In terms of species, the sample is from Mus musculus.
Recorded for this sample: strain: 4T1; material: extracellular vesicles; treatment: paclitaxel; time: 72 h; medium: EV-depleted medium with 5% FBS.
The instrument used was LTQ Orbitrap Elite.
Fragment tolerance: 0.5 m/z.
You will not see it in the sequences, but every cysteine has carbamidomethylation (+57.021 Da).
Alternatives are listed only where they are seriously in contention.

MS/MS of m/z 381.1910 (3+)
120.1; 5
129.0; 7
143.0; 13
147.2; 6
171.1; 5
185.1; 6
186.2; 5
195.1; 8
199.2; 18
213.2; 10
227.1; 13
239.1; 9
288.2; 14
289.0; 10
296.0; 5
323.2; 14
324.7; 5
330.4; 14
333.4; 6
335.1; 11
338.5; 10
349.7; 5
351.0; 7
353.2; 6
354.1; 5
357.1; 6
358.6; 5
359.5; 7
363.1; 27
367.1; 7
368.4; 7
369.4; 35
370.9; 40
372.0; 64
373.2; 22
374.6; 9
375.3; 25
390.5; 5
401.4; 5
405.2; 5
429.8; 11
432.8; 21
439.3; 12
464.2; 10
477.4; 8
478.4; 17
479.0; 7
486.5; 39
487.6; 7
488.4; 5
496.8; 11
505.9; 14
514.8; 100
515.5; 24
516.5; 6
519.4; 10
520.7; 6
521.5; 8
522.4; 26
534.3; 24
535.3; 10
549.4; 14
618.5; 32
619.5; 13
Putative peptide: (ac)-AGNSSHQGTLK
Conf.: fair, 75%
Observed mass: 1140.551 Da
What each peak is: 514.8 is y10 2+; 372.0 is b4; 486.5 is y9 2+; 363.1 is b7 2+; 375.3 is p-H2O 3+; 147.2 is y1; 171.1 is b2